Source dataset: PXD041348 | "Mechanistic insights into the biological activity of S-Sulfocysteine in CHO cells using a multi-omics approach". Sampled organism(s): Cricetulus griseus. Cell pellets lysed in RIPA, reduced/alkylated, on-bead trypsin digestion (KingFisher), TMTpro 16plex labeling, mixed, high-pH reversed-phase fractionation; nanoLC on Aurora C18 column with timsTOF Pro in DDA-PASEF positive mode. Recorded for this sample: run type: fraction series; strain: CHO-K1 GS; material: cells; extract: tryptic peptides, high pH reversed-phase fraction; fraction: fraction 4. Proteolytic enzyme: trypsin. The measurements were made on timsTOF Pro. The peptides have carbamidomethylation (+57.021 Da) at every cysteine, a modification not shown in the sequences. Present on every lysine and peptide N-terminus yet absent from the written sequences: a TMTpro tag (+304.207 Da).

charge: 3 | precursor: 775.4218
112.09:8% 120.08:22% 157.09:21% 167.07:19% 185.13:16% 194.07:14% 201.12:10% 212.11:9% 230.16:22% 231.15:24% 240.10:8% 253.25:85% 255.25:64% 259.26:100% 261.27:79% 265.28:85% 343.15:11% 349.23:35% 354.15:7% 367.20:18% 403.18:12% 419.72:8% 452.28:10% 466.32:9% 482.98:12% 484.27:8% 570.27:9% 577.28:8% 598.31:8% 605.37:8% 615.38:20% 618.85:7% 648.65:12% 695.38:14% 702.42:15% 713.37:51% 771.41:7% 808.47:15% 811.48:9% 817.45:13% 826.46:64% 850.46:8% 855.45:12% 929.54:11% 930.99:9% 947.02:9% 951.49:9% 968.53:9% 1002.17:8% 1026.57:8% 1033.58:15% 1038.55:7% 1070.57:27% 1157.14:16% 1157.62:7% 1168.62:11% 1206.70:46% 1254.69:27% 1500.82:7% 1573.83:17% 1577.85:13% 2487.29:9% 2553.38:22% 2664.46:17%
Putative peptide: FSSSLPFPNNLNSVLVER 90%
Error: -2.6 ppm; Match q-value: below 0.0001
Explained peaks: 120.08 immonium F | 452.28 b1+ | 615.38 y5+ | 695.38 b4-H2O+ | 702.42 y6+ | 713.37 b4+ | 826.46 b5+ | 929.54 y8+ | 1026.57 y9-NH3+ | 1070.57 b7+ | 1157.62 y10+ | 1254.69 y11+